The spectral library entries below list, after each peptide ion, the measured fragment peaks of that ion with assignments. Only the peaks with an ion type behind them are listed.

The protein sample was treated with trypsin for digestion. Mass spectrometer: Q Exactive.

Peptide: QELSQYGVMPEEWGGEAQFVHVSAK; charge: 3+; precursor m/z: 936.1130
(101.072, 24) [a1]
(104.053, 23) [M immonium]
(110.072, 15) [H immonium]
(120.081, 16) [F immonium]
(129.103, 18) [y1-H2O]
(136.076, 15) [Y immonium]
(147.113, 22) [y1]
(159.092, 67) [W immonium]
(199.109, 18) [int(PE-CO)]
(216.098, 25) [int(SQ)]
(218.151, 15) [y2]
(227.103, 49) [int(PE)]
(230.114, 35) [a2]
(240.098, 23) [b2-H2O]
(241.082, 22) [b2-NH3]
(258.109, 67) [b2]
(305.182, 65) [y3]
(320.161, 22) [int(YGV)]
(353.184, 17) [b3-H2O]
(354.167, 41) [b3-NH3]
(356.146, 84) [int(PEE)]
(358.142, 13) [int(MPE)]
(371.192, 41) [b3]
(404.251, 35) [y4]
(440.215, 18) [b4-H2O]
(441.199, 22) [b4-NH3]
(487.187, 17) [int(MPEE)]
(541.310, 71) [y5]
(542.224, 19) [int(PEEW)]
(568.276, 17) [b5-H2O]
(569.262, 17) [b5-NH3]
(615.321, 15) [y12++]
(640.381, 28) [y6]
(732.320, 27) [b6-NH3]
(787.449, 30) [y7]
(789.339, 18) [b7-NH3]
(885.927, 95) [y16++]
(888.418, 24) [b8-NH3]
(905.439, 20) [b8]
(915.503, 23) [y8]
(951.449, 37) [y17++]
(986.549, 38) [y9]
(1018.467, 32) [b9-H2O]
(1036.476, 15) [b9]
(1115.588, 13) [y10]
(1172.611, 36) [y11]
(1229.631, 100) [y12]
(1415.712, 49) [y13]
(1770.860, 47) [y16]
Assignment confidence: 0.99